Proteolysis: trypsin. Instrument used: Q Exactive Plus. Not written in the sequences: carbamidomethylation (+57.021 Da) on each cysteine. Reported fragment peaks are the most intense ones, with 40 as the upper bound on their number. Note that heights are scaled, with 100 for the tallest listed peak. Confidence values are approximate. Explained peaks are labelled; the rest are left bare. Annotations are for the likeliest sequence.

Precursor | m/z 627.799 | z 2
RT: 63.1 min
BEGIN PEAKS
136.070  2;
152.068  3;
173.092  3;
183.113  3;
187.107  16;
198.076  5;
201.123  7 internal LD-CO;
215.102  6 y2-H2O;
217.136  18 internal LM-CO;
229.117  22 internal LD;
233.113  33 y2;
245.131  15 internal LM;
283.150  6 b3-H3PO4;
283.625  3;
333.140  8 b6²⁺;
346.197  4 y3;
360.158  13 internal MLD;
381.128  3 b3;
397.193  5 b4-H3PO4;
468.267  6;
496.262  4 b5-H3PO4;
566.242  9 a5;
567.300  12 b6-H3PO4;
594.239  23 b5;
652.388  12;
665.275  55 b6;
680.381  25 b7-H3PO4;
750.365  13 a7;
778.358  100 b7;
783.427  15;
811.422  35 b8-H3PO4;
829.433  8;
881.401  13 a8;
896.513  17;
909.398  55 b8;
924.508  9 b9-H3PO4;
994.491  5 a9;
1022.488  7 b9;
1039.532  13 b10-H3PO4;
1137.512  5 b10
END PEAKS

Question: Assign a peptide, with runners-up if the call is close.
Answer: RGS[+79.9663]NVALMLDV (confidence 99%)